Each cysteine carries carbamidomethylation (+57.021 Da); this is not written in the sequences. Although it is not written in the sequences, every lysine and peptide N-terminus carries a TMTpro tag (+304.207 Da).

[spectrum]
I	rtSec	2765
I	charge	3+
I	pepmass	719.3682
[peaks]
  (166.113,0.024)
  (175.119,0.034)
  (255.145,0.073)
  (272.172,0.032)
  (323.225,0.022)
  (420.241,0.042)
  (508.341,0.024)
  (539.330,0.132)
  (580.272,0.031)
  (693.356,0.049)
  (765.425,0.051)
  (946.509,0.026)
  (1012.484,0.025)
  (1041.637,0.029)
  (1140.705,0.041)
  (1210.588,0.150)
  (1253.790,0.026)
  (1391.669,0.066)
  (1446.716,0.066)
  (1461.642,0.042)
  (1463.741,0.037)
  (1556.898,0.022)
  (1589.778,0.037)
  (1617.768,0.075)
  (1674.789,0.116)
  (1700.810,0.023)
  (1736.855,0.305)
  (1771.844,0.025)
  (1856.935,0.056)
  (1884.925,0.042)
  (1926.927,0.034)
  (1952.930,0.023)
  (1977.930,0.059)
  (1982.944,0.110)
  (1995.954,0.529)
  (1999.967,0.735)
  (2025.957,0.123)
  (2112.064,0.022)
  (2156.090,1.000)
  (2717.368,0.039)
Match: DCLPRPTSCPEGPIPR
Probability correct: 0.99
Mods: only the fixed ones; Chemical formula: C85[13C]7H151N25[15N]2O28S2; Calculated mass: 2155.0839 Da; Matched intensity: 56%; Cleavages seen: 11 of 15; Measured neutral mass: 2155.083 Da; Residues whose order the peaks leave open: P4-R5, P6-T7, S8-C9, P10-E11
Ion assignments:
175.119: y1
272.172: y2
539.330: y5
765.425: y7
1012.484: y9
1210.588: y11
1463.741: y13
1736.855: y15
420.241: b1
580.272: b2
693.356: b3
946.509: b5
1391.669: b9
1617.768: b11
1674.789: b12
1771.844: b13
1884.925: b14
255.145: y2-NH3
1446.716: y13-NH3
1589.778: a11
1856.935: a14
2156.090: p

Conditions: Material from Rattus norvegicus was analysed. Proteins were cut into peptides with trypsin. The measurements were made on Q Exactive HF.